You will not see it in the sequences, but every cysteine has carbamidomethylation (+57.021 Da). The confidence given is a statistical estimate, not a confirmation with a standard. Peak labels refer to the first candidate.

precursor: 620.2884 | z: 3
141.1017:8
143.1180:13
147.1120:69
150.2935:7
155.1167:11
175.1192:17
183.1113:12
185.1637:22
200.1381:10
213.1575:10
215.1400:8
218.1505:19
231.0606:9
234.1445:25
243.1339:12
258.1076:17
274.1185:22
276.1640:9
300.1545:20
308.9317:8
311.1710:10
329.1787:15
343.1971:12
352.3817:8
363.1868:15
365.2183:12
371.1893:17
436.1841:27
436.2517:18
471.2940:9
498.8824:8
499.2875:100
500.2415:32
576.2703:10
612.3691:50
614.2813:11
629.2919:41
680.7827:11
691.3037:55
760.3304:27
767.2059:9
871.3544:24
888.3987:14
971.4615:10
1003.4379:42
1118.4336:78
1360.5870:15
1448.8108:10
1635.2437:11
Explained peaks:
147.1120: y1
183.1113: b2-NH3
200.1381: b2
215.1400: int(LE-CO)
231.0606: int(N(+0.98)D)
243.1339: int(LE)
258.1076: int(AEG)
300.1545: int(EGI)
311.1710: b3-H2O
329.1787: b3
363.1868: y3
371.1893: int(AEGI)
436.1841: y7-NH3^2+
471.2940: a5
499.2875: b5
500.2415: y4
612.3691: b6
614.2813: prec-H2O^3+
629.2919: y5
680.7827: y11^2+
760.3304: y6
871.3544: y7-NH3
888.3987: y7
971.4615: b9
1118.4336: y9
1360.5870: y11
Leading candidate: KAEGILEN(+0.98)DQMEHSEK, fairly confident, 95%
Elemental formula: C76H123N21O31S; Calculated monoisotopic mass: 1857.8415 Da; Mass error: +1.0 ppm; Bond coverage: 11 of 15; Source protein: Putative rRNA methyltransferase (CELE_H06I04.3, Q9N5N9); Protein's organism: Caenorhabditis elegans

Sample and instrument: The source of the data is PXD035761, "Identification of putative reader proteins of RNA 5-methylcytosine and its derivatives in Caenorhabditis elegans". The sample analysed here came from Caenorhabditis elegans. Conditions of this sample: material: whole worm lysate, RNA bait pulldown; time: gravid adult; medium: NGM plates with E. coli HB101. The peptides come from proteins digested with trypsin. Spectra were acquired on Q Exactive. The software merged each recognised isotope cluster into one peak at charge 1.